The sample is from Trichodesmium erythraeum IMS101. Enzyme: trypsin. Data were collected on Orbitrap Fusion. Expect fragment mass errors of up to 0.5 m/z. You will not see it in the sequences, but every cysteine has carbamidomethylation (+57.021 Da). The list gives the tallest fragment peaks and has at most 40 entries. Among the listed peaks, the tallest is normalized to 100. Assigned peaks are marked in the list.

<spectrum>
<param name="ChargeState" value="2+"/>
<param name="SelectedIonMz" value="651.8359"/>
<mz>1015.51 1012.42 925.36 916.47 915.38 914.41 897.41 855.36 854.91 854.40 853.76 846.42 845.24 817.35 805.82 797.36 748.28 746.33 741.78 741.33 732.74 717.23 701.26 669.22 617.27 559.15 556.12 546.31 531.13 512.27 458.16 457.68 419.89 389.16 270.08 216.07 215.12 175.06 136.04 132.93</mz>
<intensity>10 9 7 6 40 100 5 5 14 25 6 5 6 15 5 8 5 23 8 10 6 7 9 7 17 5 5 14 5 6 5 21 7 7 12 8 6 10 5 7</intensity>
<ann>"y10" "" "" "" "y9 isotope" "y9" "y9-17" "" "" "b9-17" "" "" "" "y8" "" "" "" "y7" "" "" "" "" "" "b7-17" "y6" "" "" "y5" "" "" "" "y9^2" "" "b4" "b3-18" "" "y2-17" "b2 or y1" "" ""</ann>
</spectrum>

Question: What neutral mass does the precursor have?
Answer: The neutral mass is 1301.657 Da, from (m/z − 1.00728) × 2.

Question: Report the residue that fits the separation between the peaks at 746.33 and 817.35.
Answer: Gap: 71.02 | Match: alanine (A) | Residue mass: 71.04

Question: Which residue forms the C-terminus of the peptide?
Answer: Arginine (R)

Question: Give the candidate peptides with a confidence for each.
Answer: SSLTPAEANVTGR - 0.99

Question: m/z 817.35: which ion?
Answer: m/z 817.35 represents y8, namely the last 8 residues (AEANVTGR), charge 1+.

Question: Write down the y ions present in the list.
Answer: y5, y6, y7, y8, y9 and y10.